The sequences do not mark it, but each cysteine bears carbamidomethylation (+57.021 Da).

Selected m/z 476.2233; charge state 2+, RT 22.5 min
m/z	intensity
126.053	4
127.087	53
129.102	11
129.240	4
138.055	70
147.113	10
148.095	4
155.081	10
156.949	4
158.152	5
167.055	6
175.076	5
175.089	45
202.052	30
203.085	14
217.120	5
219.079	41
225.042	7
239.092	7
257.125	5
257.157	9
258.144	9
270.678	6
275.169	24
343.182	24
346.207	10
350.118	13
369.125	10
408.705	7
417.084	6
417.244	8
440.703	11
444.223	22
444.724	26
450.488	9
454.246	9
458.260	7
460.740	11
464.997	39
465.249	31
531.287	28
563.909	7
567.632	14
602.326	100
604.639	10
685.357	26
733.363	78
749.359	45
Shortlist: {"AM(+15.99)MANAAQK": "strong, 90%", "AMM(+15.99)ANAAQK": "very weak, 5%"}
Mods: oxidation on M2 | Elemental formula: C37H66N12O13S2 | Error: +0.7 ppm | Intensity explained: 41% | Cleavages seen: 8 of 8 | From protein: Asparagine synthetase [glutamine-hydrolyzing] (ASNS, P08243) | Protein's organism: Homo sapiens | Neutral mass: 950.432 Da
Marked peaks under the best match:
129.102 → y1-H2O
147.113 → y1
155.081 → b2-CH4SO
219.079 → b2
257.125 → internal-ANA
258.144 → y2-NH3
275.169 → y2
346.207 → y3
350.118 → b3
408.705 → y8-CH4SO++
417.244 → y4
440.703 → y8++
444.223 → precursor-CH4SO++
531.287 → y5
602.326 → y6
733.363 → y7

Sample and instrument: Origin (species): Homo sapiens. The fragments were produced by HCD.